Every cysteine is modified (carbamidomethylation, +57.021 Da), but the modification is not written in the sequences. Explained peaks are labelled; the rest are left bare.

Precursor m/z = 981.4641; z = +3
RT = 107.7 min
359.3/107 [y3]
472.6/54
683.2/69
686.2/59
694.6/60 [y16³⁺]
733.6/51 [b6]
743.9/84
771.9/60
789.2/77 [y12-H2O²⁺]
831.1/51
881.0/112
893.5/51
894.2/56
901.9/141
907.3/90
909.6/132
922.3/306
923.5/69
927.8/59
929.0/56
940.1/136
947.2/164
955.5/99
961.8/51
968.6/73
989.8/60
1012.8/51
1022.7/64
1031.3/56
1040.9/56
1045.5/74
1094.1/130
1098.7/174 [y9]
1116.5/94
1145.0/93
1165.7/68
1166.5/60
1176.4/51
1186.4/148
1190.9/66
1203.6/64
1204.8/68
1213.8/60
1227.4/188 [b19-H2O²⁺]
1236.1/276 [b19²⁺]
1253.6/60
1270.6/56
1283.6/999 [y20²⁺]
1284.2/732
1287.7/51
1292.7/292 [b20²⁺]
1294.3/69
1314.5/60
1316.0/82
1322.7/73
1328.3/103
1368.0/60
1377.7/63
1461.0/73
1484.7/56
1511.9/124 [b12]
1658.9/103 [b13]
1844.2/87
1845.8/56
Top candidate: [Carbamyl]-FGEENIEVYHSYFWPLEWTIPSR - very low, 35% or another sequence or form - moderate, 65%
Measured neutral mass: 2941.370 Da

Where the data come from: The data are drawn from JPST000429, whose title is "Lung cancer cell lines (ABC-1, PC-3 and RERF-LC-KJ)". The sample was prepared from Homo sapiens. Sample details: strain: PC-3; material: cells; health: lung adenocarcinoma. Digestion of the proteins employed trypsin. Acquisition: CID on LTQ Orbitrap. Expect fragment mass errors of up to 0.5 m/z.